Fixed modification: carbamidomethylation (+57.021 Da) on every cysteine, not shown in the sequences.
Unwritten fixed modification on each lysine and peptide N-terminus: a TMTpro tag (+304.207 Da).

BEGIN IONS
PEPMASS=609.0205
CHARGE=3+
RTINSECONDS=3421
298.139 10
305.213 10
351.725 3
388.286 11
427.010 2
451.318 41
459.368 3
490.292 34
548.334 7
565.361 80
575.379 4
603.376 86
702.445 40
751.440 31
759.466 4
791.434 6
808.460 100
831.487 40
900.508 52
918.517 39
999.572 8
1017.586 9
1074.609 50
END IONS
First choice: GQLVESVGWNK
Reliability: 0.99
Modified residues: only the fixed ones; Elemental formula: C70[13C]14H135N17[15N]4O23; Precursor error: +0.3 ppm; Share of listed intensity explained: 95%; Protein: Vacuolar protein sorting-associated protein 18 homolog (VPS18, Q9P253); Location: 139-149; Organism: Homo sapiens; Residues the ladder does not order: G1-Q2
Interpreted peaks: 305.21 cleaved tag, 451.32 y1, 490.29 b2, 548.33 y2-NH3, 565.36 y2, 575.38 a3, 603.38 b3, 702.45 b4, 751.44 y3, 791.43 y4-NH3, 808.46 y4, 831.49 b5, 900.51 b6-H2O, 918.52 b6, 999.57 b7-H2O, 1017.59 b7, 1074.61 b8

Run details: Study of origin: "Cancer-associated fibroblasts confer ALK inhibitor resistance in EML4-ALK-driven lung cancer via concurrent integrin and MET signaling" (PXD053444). Taxonomy: Homo sapiens. Urea lysis, reduction/alkylation, Lys-C digestion, TMTpro 16-plex labelling, pooling, high-pH reversed-phase fractionation into 24 concatenated fractions; nanoLC C18 120-min gradient, Q Exactive HF-X, top-20 DDA. Sample details: run type: fraction series; extract: whole proteome (no phospho-enrichment); tmt channels: vehicle (DMSO) or ALK inhibitor (AL1), monoculture or coculture with fibroblasts, 4 replicates each; fraction: 19.